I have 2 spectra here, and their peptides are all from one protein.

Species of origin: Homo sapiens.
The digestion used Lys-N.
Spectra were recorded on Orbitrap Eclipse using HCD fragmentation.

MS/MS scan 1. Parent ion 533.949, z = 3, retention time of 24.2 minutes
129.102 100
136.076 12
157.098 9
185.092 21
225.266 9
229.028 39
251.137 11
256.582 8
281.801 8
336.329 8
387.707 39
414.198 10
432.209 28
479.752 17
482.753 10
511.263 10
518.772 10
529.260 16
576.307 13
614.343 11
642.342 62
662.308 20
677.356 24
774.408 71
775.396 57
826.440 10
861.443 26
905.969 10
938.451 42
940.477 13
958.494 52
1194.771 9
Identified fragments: y5 (576.307) | y6 (677.356) | y7 (774.408) | y7^2 (387.707) | y8 (861.443) | y9 (958.494) | y9^2 (479.752) | b4 (432.209) | b5 (529.260) | b6 (642.342) | b8 (826.440) | y9-H2O (940.477) | b4-H2O (414.198) | int(SP-CO) (157.098) | int(SP) (185.092)
Top hit: KESSPIPSPTSDRKA, 0.99

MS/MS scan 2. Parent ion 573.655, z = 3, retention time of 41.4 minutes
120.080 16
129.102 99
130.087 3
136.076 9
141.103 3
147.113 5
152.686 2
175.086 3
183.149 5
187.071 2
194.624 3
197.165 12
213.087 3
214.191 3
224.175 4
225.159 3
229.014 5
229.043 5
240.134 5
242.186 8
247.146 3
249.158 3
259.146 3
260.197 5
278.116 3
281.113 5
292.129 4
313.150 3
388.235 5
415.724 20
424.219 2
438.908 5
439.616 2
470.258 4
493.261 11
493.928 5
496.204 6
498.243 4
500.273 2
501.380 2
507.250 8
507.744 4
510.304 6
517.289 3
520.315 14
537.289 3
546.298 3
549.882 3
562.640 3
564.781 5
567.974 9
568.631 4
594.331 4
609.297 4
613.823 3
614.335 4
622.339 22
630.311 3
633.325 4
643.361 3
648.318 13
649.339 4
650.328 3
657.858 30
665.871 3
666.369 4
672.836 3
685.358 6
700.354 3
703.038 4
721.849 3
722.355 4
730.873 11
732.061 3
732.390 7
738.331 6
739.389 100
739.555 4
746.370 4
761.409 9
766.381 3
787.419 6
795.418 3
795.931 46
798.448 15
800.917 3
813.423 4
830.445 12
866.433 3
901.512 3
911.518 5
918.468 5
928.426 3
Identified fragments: y3 (388.235) | y3^2 (194.624) | y4 (517.289) | y4^2 (259.146) | y7 (830.445) | y7^2 (415.724) | y9^2 (537.289) | y11^2 (622.339) | y12^2 (657.858) | y12^3 (438.908) | y13^2 (739.389) | y13^3 (493.261) | y14^2 (795.931) | b2 (242.186) | b12^2 (666.369) | y7-NH3 (813.423) | y11-NH3^2 (613.823) | y12-NH3^2 (649.339) | y13-NH3^2 (730.873) | y14-NH3^2 (787.419) | b2-H2O (224.175) | b2-NH3 (225.159) | a2 (214.191) | parent-NH3^3 (567.974) | int(YAG) (292.129) | imm Y (136.076)
Top hit: KLYAGLKDLAEERRG, 0.99

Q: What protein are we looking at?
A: Spectrin beta chain, non-erythrocytic 1 (SPTBN1, Q01082).